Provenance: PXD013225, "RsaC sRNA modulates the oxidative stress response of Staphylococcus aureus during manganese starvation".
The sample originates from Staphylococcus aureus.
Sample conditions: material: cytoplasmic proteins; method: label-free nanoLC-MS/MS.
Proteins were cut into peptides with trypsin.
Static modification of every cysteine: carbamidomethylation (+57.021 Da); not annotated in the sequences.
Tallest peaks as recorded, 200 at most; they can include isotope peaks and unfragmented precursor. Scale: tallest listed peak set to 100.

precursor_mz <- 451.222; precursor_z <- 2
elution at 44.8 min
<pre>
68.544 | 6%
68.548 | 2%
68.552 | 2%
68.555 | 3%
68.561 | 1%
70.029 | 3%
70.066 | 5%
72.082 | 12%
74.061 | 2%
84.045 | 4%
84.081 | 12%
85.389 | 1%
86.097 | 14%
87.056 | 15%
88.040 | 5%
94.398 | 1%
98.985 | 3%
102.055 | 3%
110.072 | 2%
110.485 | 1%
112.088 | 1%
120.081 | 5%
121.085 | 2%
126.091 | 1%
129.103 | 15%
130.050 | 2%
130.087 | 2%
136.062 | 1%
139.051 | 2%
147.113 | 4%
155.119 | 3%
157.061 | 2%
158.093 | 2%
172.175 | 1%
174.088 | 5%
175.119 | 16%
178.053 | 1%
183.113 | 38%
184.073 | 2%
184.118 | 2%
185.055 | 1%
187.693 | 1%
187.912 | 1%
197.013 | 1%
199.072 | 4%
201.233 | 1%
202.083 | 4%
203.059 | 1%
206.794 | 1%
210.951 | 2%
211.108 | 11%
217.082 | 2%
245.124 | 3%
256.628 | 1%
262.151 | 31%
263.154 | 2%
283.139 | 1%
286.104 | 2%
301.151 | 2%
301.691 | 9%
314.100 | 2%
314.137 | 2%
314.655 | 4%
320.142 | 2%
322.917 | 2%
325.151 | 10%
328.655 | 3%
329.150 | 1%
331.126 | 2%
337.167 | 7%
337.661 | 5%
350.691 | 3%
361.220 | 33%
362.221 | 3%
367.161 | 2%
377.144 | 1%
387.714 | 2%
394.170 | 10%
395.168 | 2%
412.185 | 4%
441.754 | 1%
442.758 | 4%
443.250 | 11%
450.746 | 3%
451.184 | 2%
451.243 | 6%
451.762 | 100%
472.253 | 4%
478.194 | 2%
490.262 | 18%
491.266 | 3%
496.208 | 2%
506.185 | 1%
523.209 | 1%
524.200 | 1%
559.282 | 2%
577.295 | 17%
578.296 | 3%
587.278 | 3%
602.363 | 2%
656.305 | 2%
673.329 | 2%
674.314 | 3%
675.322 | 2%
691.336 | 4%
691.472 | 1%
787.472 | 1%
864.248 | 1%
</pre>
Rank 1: (pyro)-QVNSEVSR
Assignment confidence: secure, 99%
PTMs: cyclisation to pyroglutamate on the N-terminus
Molecular formula: C36H60N12O15
Share of listed intensity explained: 50%
Bond coverage: 6 of 7
Marked peaks: y1 +R 175.119; y2 +S 262.151; y3 +V 361.220; y4 +E 490.262; y5 +S 577.295; y6 +N 691.336; b2 +(pyro)-QV 211.108; b3 +N 325.151; b4 +S 412.185; y1-NH3 158.093; y2-NH3 245.124; y4-H2O 472.253; y5-H2O 559.282; y6-H2O 673.329; y6-NH3 674.314; y6-H2O++ 337.167; y6-NH3++ 337.661; b4-H2O 394.170; b5-NH3 524.200; a1 84.045; a2 183.113; internal-NS-CO 174.088; internal-NS-H2O 184.073; internal-SE-H2O 199.072; internal-NS 202.083; internal-SE 217.082; internal-VNS-H2O 283.139; internal-VNS 301.151; internal-NSE 331.126; immonium V 72.082; immonium N 87.056; immonium E 102.055; immonium R-NH3 112.088; a2 iso1 184.118; y2 iso1 263.154; y3 iso1 362.221; y4 iso1 491.266; y5 iso1 578.296; y6-NH3 iso1 675.322